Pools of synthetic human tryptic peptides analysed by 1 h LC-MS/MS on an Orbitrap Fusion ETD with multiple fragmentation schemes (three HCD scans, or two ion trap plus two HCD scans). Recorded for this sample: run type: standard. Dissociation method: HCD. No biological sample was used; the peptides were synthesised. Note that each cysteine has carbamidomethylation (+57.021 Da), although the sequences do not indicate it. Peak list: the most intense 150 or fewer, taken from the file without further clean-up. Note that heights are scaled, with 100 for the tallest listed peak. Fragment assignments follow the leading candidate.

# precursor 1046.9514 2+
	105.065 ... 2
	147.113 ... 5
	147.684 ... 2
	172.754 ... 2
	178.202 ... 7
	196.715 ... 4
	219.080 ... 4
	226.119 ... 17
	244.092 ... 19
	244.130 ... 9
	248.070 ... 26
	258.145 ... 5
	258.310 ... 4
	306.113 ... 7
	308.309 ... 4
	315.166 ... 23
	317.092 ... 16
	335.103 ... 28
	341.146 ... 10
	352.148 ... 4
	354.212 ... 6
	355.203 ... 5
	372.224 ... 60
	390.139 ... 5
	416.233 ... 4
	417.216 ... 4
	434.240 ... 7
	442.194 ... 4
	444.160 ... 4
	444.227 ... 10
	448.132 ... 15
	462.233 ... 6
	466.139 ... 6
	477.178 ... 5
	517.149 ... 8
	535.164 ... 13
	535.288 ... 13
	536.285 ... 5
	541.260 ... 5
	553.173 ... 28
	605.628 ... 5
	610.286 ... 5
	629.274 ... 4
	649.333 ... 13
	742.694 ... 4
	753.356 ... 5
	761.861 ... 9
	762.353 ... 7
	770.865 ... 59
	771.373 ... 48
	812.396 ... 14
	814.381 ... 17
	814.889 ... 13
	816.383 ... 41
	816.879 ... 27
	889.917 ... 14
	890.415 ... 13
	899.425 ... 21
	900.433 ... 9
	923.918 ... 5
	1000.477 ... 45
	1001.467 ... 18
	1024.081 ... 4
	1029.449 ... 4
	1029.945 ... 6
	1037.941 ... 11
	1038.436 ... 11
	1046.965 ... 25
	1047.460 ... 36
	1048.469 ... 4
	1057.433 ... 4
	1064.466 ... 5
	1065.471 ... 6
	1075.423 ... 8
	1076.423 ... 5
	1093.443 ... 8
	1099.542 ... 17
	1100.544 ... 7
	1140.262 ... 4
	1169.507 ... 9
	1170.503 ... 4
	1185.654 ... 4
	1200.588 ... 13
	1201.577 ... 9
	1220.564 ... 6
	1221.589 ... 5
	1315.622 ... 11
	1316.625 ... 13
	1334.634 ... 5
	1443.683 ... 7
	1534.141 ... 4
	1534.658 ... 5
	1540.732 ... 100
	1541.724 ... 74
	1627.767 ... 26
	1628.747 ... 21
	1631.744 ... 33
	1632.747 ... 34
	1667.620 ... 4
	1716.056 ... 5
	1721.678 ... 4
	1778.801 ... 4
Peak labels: 147.11 y1 +K, 372.22 y3 +PQ, 535.29 y4 +Y, 649.33 y5 +N, 812.40 y6 +Y, 899.43 y7 +S, 1000.48 y8 +T, 1099.54 y9 +V, 1200.59 y10 +T, 1315.62 y11 +D, 1443.68 y12 +Q, 1540.73 y13 +P, 770.87 y13++, 1627.77 y14 +S, 814.38 y14++, 248.07 b2 +SC, 335.10 b3 +S, 466.14 b4 +M, 553.17 b5 +S, 1093.44 b10, 1721.68 b15, 258.15 y2-NH3, 354.21 y3-H2O, 355.20 y3-NH3, 761.86 y13-H2O++, 762.35 y13-NH3++, 317.09 b3-H2O, 448.13 b4-H2O, 535.16 b5-H2O, 1075.42 b10-H2O, 1037.94 precursor-H2O++, 219.08 internal SM, 226.12 internal PQ, 244.09 internal QD, 306.11 internal SMS, 341.15 internal PQD, 352.15 internal TSY, 442.19 internal PQDT, 541.26 internal PQDTV, 771.37 y13++ 13C, 814.89 y14++ 13C, 900.43 y7 13C, 1038.44 precursor-H2O++ 13C, 1076.42 b10-H2O 13C, 1100.54 y9 13C, 1316.63 y11 13C, 1541.72 y13 13C
First choice: SCSMSPQDTVTSYNYPQK [99%]
Modifications: only the fixed ones | Calculated mass: 2091.8878 Da | Precursor error: +0.2 ppm | Bond coverage: 15 of 17 | Observed mass: 2091.888 Da | Order taken from the database: S1-C2, P16-Q17
Another precursor seems to contribute: GSVAFPAENGVQNTESTQEK (2+), giving 244.13 b3, 315.17 b4, 462.23 b5, 1631.74 y15